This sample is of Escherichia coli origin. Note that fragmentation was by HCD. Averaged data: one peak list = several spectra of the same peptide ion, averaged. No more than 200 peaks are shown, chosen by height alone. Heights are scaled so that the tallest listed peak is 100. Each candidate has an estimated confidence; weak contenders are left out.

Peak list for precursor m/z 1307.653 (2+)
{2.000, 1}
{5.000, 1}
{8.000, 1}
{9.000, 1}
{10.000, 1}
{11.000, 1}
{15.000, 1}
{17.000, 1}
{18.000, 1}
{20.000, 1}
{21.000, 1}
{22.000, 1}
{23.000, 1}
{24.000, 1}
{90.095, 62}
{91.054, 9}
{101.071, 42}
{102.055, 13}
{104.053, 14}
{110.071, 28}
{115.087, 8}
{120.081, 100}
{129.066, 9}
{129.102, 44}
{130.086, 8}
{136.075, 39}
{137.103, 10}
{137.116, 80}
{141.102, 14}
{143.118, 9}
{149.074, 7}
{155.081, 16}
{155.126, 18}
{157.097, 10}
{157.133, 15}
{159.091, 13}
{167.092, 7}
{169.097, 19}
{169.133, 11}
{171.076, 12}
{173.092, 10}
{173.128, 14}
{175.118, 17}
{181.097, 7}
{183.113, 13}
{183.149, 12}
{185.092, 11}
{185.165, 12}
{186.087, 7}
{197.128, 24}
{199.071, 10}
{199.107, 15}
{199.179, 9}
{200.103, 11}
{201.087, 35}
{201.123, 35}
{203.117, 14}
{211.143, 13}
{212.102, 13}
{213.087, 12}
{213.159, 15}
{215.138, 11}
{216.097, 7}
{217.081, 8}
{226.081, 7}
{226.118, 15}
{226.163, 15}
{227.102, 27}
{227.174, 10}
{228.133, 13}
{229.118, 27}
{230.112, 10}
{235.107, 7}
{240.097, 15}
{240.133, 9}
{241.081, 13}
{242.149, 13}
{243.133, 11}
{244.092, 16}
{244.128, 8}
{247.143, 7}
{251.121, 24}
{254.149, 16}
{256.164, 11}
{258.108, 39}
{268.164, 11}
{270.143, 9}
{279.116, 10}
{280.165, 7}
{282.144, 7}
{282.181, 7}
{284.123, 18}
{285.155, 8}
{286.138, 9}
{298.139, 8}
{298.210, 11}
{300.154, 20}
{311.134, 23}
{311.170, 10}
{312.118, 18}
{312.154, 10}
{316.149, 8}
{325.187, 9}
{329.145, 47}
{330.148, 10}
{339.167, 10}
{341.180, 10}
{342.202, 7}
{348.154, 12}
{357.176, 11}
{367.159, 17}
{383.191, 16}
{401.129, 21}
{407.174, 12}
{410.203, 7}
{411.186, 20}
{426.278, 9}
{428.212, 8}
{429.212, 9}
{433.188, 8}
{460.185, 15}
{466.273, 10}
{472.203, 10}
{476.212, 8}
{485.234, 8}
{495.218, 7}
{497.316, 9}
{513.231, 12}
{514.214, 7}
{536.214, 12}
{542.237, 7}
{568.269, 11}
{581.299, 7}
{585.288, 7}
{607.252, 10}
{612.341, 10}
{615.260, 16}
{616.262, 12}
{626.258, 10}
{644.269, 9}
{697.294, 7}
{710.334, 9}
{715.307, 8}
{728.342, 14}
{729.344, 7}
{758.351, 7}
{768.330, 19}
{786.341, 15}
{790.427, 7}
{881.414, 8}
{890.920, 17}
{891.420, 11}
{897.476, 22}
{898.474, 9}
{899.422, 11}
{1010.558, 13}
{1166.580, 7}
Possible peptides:
1. FMQEAVPEGTGAMAAIIGLDDASIAK[+8.0142], 0.90
Modified residues: a heavy SILAC label on K26 | Monoisotopic mass: 2613.2910 Da | Explained intensity: 21% | Taxon: Escherichia coli
Fragment ions: 120.081 is imm(F), 137.116 is y1-H2O, 101.071 is imm(Q), 251.121 is a2, 897.476 is y9, 155.126 is y1, 226.163 is y2, 786.341 is b7-NH3, 104.053 is imm(M), 1010.558 is y10, 102.055 is imm(E), 536.214 is b4, 407.174 is b3, 607.252 is b5, 612.341 is y6, 279.116 is b2, 898.474 is y9 13C, 497.316 is y5, 426.278 is y4